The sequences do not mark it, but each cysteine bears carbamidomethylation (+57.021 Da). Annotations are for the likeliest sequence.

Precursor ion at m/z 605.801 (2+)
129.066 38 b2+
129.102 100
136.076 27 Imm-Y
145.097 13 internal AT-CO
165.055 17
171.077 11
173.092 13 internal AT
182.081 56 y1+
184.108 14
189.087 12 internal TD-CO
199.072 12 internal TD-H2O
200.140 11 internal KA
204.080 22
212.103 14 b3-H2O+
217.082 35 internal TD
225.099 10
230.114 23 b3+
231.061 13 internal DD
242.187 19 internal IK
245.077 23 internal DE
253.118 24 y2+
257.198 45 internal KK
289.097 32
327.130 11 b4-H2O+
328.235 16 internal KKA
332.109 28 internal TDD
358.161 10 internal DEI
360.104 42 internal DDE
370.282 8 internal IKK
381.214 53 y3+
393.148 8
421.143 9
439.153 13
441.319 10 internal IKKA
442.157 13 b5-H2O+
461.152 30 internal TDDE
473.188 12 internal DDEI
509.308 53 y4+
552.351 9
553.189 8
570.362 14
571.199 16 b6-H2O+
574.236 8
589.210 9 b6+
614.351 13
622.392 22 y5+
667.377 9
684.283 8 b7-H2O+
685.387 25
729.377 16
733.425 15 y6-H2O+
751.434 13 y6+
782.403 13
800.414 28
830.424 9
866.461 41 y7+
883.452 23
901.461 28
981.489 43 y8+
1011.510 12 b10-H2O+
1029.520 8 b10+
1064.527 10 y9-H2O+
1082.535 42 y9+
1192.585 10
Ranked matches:
  GATDDEIKKAY (near certain)
Molecular formula: C52H83N13O20; Calculated mass: 1209.5877 Da; Explained intensity: 67%; Cleavages seen: 9 of 10; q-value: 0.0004; Observed mass: 1209.587 Da; Residues the ladder does not order: G1-A2

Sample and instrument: This sample is of Caenorhabditis elegans origin. Protease: chymotrypsin.